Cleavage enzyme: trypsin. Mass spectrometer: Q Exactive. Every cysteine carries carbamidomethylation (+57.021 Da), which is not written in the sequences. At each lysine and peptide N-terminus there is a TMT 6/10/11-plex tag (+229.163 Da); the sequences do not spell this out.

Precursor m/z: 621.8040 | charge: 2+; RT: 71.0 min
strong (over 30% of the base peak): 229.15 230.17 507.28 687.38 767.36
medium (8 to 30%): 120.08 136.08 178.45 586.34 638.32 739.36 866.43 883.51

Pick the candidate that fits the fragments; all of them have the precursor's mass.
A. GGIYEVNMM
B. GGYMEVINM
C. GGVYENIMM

Answer: B

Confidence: 99%
Assigned peaks:
m/z 136.08: imm(Y)
m/z 230.17: cleaved tag
m/z 507.28: b3
m/z 638.32: b4
m/z 739.36: a5
m/z 767.36: b5
m/z 866.43: b6